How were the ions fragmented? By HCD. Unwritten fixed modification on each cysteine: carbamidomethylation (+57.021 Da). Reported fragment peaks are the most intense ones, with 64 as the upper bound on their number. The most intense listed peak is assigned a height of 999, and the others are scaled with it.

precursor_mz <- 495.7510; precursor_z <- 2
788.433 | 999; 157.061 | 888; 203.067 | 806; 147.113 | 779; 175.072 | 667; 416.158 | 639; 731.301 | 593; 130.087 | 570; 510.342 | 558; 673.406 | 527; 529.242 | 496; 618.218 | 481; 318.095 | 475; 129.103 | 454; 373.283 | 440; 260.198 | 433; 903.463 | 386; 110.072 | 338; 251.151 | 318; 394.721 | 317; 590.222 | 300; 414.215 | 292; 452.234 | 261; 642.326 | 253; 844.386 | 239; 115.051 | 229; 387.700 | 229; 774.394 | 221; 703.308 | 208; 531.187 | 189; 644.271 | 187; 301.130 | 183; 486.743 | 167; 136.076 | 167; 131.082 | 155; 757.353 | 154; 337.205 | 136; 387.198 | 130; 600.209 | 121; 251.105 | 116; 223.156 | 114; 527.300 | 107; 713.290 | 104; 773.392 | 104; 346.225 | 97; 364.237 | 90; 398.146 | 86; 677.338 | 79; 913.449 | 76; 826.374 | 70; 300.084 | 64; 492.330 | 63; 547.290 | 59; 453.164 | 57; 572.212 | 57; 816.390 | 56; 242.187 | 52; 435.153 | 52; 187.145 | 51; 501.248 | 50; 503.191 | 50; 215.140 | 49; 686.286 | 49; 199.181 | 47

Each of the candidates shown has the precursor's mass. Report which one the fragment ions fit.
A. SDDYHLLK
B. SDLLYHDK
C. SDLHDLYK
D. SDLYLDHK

A, sequence SDDYHLLK. Count of matched b and y ions: 15 for A, 7 for B, 7 for C and 7 for D.

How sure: 99%
Peak labels: 110.072 -> immonium H, 129.103 -> y1-H2O, 130.087 -> y1-NH3, 136.076 -> immonium Y, 147.113 -> y1, 175.072 -> a2, 203.067 -> b2, 223.156 -> int HL-CO, 242.187 -> y2-H2O, 251.151 -> int HL, 260.198 -> y2, 300.084 -> b3-H2O, 301.130 -> int YH, 318.095 -> b3, 337.205 -> y5(2+), 364.237 -> int HLL, 373.283 -> y3, 394.721 -> y6(2+), 414.215 -> int YHL, 416.158 -> int DYH, 452.234 -> y7(2+), 486.743 -> prec-H2O(2+), 492.330 -> y4-H2O, 510.342 -> y4, 527.300 -> int YHLL, 529.242 -> int DYHL, 531.187 -> int DDYH, 590.222 -> a5, 600.209 -> b5-H2O, 618.218 -> b5, 673.406 -> y5, 703.308 -> a6, 713.290 -> b6-H2O, 731.301 -> b6, 788.433 -> y6, 816.390 -> a7, 826.374 -> b7-H2O, 844.386 -> b7, 903.463 -> y7